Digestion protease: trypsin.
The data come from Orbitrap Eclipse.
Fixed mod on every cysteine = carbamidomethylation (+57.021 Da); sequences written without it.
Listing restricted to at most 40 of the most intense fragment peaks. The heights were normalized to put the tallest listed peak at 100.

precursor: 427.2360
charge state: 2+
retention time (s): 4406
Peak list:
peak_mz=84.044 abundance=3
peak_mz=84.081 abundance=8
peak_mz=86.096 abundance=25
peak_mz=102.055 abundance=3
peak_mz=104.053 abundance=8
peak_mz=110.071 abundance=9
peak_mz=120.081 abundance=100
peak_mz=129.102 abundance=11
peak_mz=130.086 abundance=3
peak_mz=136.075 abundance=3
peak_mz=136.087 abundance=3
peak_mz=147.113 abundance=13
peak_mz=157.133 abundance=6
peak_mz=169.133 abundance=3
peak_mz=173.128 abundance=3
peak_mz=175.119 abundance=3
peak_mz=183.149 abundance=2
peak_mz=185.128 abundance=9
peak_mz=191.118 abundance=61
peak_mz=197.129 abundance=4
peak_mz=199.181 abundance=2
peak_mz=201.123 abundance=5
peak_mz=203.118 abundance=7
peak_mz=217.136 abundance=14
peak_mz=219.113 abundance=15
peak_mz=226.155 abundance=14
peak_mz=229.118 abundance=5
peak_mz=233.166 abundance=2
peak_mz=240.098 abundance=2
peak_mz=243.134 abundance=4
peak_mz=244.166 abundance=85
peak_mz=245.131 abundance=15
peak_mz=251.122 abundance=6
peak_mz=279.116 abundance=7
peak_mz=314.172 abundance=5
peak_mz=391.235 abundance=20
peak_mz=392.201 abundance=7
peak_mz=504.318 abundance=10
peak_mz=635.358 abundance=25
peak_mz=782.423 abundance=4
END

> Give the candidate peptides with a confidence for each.
AFMLFPK, probability 99%

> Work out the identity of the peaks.
84.081 is immonium K-NH3, 86.096 is immonium L/I, 104.053 is immonium M, 120.081 is immonium F, 129.102 is y1-H2O, 130.086 is y1-NH3, 147.113 is y1, 191.118 is a2, 217.136 is internal ML-CO, 219.113 is b2, 226.155 is y2-H2O, 244.166 is y2, 245.131 is internal ML, 251.122 is internal FM-CO, 279.116 is internal FM, 391.235 is y3, 392.201 is internal FML, 504.318 is y4, 635.358 is y5, 782.423 is y6

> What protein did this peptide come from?
Delta-aminolevulinic acid dehydratase (PBGS, S8F7E9), residues 391 to 397.